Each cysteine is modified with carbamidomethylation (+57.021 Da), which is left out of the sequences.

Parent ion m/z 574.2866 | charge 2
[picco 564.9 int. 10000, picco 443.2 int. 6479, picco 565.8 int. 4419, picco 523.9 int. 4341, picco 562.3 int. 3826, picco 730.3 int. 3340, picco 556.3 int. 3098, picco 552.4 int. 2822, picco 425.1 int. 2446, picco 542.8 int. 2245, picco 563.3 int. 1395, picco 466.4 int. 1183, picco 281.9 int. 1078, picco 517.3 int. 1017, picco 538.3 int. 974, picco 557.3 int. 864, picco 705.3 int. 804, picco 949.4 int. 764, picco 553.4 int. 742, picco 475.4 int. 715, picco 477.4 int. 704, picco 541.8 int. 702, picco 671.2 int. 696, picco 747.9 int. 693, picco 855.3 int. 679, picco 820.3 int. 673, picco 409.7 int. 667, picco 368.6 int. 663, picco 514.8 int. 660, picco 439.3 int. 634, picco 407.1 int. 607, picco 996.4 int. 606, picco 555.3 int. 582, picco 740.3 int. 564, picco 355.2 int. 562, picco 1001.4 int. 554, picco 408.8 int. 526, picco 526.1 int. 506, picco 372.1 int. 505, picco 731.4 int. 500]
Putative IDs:
- TPEDLDAMKK: 0.99
Molecular formula: C48H82N12O18S
Intensity explained: 54%
Cleavages seen: 7 of 9
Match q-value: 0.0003
Neutral mass: 1146.559 Da
Stretches of unproven order: A7-K9
Labelled peaks:
[picco 564.9 int. 10000 (parent-H2O 2+), picco 443.2 int. 6479 (b4), picco 565.8 int. 4419 (n/a), picco 523.9 int. 4341 (y9 2+), picco 562.3 int. 3826 (n/a), picco 730.3 int. 3340 (n/a), picco 556.3 int. 3098 (b5), picco 552.4 int. 2822 (n/a), picco 425.1 int. 2446 (b4-H2O), picco 542.8 int. 2245 (n/a), picco 563.3 int. 1395 (n/a), picco 466.4 int. 1183 (y8-H2O 2+), picco 281.9 int. 1078 (n/a), picco 517.3 int. 1017 (n/a), picco 538.3 int. 974 (b5-H2O), picco 557.3 int. 864 (b5 isotope), picco 705.3 int. 804 (y6), picco 949.4 int. 764 (y8), picco 553.4 int. 742 (n/a), picco 475.4 int. 715 (y8 2+), picco 477.4 int. 704 (y4), picco 541.8 int. 702 (n/a), picco 671.2 int. 696 (b6), picco 747.9 int. 693 (n/a), picco 855.3 int. 679 (b8-H2O), picco 820.3 int. 673 (y7), picco 409.7 int. 667 (n/a), picco 368.6 int. 663 (n/a), picco 514.8 int. 660 (n/a), picco 439.3 int. 634 (n/a), picco 407.1 int. 607 (n/a), picco 996.4 int. 606 (n/a), picco 555.3 int. 582 (n/a), picco 740.3 int. 564 (n/a), picco 355.2 int. 562 (n/a), picco 1001.4 int. 554 (b9), picco 408.8 int. 526 (n/a), picco 526.1 int. 506 (n/a), picco 372.1 int. 505 (n/a), picco 731.4 int. 500 (n/a)]

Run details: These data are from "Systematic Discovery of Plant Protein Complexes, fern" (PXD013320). The specimen is from Ceratopteris richardii. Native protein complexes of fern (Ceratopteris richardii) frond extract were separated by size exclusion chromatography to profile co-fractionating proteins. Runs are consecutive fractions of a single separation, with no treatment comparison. Conditions of this sample: run type: fraction series; material: frond extract; extract: native extract, size exclusion chromatography. Enzymatic digestion was performed using trypsin. Instrument = Orbitrap Fusion. Fragment m/z values are accurate only to about 0.5.